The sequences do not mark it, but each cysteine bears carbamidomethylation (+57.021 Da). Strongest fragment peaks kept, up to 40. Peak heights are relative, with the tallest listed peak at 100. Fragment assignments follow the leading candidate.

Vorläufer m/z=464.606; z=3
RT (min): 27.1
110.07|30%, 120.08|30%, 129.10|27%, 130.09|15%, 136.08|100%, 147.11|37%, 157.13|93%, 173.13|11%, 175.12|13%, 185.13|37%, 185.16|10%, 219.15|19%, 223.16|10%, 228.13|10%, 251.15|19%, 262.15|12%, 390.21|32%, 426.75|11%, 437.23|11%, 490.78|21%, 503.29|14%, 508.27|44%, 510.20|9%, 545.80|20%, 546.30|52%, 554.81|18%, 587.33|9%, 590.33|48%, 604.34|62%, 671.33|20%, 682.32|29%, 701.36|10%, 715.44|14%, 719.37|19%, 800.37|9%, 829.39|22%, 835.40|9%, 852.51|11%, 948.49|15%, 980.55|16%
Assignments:
147.11: y(1)
715.44: y(7)
426.75: y(8)++
980.55: y(10)
490.78: y(10)++
554.81: y(11)++
604.34: y(12)++
185.13: b(2)
129.10: y(1)-H2O
130.09: y(1)-NH3
545.80: y(11)-H2O++
546.30: y(11)-NH3++
437.23: b(10)-NH3++
157.13: a(2)
228.13: int VQ
110.07: imm H
Peptide: ALVQGAHAAAELIK (prob. 0.90)
Modifications: none; Calculated mass: 1390.7932 Da; Backbone bonds with an ion: 6 of 13; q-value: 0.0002; Measured neutral mass: 1390.796 Da

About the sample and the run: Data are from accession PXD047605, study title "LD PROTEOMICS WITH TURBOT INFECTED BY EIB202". Taxonomy: Scophthalmus maximus. Conditions of this sample: material: liver lipid droplets; time: 48 hours post-injection; treatment: PBS injection (control). For digestion, trypsin was used. These are HCD spectra acquired on Q Exactive HF.